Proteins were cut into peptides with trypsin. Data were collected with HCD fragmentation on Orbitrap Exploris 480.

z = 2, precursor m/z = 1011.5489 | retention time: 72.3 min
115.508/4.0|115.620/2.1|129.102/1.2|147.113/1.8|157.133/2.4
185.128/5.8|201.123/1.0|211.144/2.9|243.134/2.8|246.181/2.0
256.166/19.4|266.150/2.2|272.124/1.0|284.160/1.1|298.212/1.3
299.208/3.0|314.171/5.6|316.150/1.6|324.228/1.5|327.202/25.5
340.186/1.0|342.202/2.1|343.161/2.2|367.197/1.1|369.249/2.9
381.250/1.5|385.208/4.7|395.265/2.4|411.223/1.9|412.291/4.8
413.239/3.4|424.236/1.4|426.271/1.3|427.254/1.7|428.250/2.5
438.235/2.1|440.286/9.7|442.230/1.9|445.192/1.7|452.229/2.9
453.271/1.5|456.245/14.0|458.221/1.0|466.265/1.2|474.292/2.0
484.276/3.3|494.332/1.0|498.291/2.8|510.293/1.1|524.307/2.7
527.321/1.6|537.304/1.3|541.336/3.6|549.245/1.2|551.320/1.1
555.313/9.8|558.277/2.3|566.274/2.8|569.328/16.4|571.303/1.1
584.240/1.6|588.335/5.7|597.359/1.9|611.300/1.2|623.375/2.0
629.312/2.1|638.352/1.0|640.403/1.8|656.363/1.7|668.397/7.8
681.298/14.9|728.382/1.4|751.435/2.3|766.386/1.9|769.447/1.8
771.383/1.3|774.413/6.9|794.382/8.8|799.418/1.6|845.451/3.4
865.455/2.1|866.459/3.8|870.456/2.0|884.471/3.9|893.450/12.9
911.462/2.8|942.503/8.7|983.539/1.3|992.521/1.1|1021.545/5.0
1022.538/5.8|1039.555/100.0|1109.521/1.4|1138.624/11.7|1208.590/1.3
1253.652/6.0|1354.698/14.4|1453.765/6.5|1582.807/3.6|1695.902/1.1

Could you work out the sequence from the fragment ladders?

Precursor: m/z 1011.5489; charge: 2+; neutral mass: 2021.083 Da.

Here is the y series, read from the C-terminus and starting from water plus a proton (19.018):
y1 147.113: +128.095 = K
y2 246.181: +99.068 = V
y4 474.292: +228.111 = tentatively D + L/I, or E + V, or M + P, order unknown
y5 588.335: +114.043 = N
y6 774.413: +186.078 = W
y7 845.451: +71.038 = A
y8 942.503: +97.052 = P
y9 1039.555: +97.052 = P
y10 1138.624: +99.069 = V
y11 1253.652: +115.028 = D
y12 1354.698: +101.046 = T
y13 1453.765: +99.067 = V
y14 1582.807: +129.042 = E
y15 1695.902: +113.095 = L/I
Step from the final y ion to the whole peptide (MH+): 326.19 = residues not identified by this step

The b ladder begins at 1.007 (a proton) and is read from the N-terminus:
b 256.166: +255.159 = tentatively R + V, order unknown
b 327.202: +71.036 = A
b 440.286: +113.084 = L/I
b 569.328: +129.042 = E
b 668.397: +99.069 = V
b 769.447: +101.050 = T
b 884.471: +115.024 = D
b 983.539: +99.068 = V

What the steps support is [255.159 Da]ALEVTDVPPAWN[228.111 Da]VK; they leave the rest open. Mass does not tell L from I, so L stands for either.

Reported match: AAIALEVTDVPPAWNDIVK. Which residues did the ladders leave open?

The gap of 255.159 is AAI, calculated 255.158.
The gap of 228.111 is DI, calculated 228.111.
Its calculated mass is 2021.083 Da, and the precursor gives 2021.083.

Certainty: 0.99
Annotation: 129.102 = y(1)-H2O | 147.113 = y(1) | 157.133 = internal AI-CO | 185.128 = internal AI | 201.123 = internal VT | 243.134 = internal LE | 246.181 = y(2) | 256.166 = b(3) | 266.150 = internal PPA | 298.212 = internal IAL | 299.208 = a(4) | 314.171 = internal ALE | 316.150 = internal VTD | 327.202 = b(4) | 342.202 = internal LEV | 343.161 = internal NDI | 369.249 = internal AIAL | 412.291 = a(5) | 413.239 = internal ALEV | 427.254 = internal IALE | 440.286 = b(5) | 442.230 = internal NDIV | 445.192 = internal EVTD | 452.229 = internal PPAW | 474.292 = y(4) | 541.336 = a(6) | 551.320 = b(6)-H2O | 566.274 = internal PPAWN | 569.328 = b(6) | 571.303 = y(5)-NH3 | 588.335 = y(5) | 640.403 = a(7) | 668.397 = b(7) | 681.298 = internal PPAWND | 751.435 = b(8)-H2O | 769.447 = b(8) | 774.413 = y(6) | 845.451 = y(7) | 866.459 = b(9)-H2O | 884.471 = b(9) | 942.503 = y(8) | 983.539 = b(10) | 1021.545 = y(9)-H2O | 1022.538 = y(9)-NH3 | 1039.555 = y(9) | 1138.624 = y(10) | 1253.652 = y(11) | 1354.698 = y(12) | 1453.765 = y(13) | 1582.807 = y(14) | 1695.902 = y(15)